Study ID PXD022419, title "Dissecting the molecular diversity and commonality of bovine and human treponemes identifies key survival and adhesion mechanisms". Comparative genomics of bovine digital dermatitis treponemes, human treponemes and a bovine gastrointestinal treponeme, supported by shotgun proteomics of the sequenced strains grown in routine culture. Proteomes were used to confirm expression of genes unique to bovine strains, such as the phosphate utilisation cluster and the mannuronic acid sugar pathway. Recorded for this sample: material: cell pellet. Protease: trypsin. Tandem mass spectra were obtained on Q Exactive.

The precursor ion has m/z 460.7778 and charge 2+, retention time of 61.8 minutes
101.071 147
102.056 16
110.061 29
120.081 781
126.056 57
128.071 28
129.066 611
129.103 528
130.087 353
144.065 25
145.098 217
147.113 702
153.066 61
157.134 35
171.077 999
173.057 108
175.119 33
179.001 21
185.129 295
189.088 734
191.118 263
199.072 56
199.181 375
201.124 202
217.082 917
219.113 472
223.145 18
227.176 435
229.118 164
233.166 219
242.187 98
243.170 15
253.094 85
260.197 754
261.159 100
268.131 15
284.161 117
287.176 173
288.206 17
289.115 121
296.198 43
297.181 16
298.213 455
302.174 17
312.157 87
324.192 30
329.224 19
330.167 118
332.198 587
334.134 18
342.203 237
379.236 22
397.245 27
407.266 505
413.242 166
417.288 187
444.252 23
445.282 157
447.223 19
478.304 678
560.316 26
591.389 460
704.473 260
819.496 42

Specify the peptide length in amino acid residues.
Peptide length = 8 residues.

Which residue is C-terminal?
Lysine, i.e. K.

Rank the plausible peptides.
TDLIAFLK
Confidence: secure, 99%

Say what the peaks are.
120.081  imm F
129.103  y1-H2O
130.087  y1-NH3
147.113  y1
157.134  IA-CO internal
185.129  IA internal
189.088  a2
191.118  AF-CO internal
199.072  b2-H2O
199.181  LI-CO internal
201.124  DL-CO internal
217.082  b2
219.113  AF internal
227.176  LI internal
229.118  DL internal
233.166  FL-CO internal
242.187  y2-H2O
243.170  y2-NH3
260.197  y2
261.159  FL internal
296.198  y5^2+
298.213  LIA internal
302.174  a3
312.157  b3-H2O
330.167  b3
332.198  IAF internal
342.203  DLI internal
407.266  y3
413.242  DLIA internal
445.282  LIAF internal
478.304  y4
591.389  y5
704.473  y6
819.496  y7

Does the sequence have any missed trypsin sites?
None were missed.